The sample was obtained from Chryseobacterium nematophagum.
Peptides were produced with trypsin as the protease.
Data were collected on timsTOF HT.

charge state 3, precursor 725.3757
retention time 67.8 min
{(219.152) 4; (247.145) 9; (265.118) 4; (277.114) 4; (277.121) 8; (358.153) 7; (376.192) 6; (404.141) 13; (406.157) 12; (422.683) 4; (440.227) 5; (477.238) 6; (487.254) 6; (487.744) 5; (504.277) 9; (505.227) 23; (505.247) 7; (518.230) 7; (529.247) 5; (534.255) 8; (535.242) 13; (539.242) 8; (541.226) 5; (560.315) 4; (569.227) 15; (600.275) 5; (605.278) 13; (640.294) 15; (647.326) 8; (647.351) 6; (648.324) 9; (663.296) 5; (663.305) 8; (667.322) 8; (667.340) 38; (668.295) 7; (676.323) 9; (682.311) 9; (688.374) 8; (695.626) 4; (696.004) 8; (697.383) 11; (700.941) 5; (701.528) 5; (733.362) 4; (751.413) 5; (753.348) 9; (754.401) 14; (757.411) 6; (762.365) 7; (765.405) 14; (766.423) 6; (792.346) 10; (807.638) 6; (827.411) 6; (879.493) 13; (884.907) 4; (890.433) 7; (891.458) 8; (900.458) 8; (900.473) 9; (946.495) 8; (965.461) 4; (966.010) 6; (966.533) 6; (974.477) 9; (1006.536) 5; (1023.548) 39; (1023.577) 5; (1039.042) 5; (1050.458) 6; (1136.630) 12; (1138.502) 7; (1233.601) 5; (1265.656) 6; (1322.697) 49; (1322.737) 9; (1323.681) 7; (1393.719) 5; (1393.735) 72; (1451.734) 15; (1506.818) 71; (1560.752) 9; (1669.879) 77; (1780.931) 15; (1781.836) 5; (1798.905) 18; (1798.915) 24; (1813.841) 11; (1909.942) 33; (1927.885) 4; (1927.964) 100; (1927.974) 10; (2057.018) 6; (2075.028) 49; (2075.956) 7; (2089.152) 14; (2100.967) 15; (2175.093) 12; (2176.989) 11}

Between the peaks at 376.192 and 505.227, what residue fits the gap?
The observed gap, 129.035, agrees with the residue mass of glutamate (E), 129.043.

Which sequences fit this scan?
VFEEYLAGELGSLVYKDNK
Probability: 99%

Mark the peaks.
219.15	a2
247.15	b2
376.19	b3
477.24	a4
487.25	y4-NH3
504.28	y4
505.23	b4
535.24	internal EEYL
560.32	y10-NH3++
569.23	internal FEEY
640.29	a5
667.34	y5
668.30	b5
688.37	y13-H2O++
879.49	y7
891.46	b16-NH3++
966.53	y8
1006.54	y9-NH3
1023.55	y9
1136.63	y10
1265.66	y11
1322.70	y12
1393.74	y13
1506.82	y14
1669.88	y15
1780.93	b16-H2O
1798.92	b16
1909.94	y17-H2O
1927.96	y17
2057.02	y18-H2O
2075.03	y18

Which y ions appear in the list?
y4, y5, y7, y8, y9, y10, y11, y12, y13, y14, y15, y17 and y18.

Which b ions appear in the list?
b2, b3, b4, b5 and b16.

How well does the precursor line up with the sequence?
m/z (calc) = 725.3720; error = +5.0 ppm.

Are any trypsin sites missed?
1 found, after K16.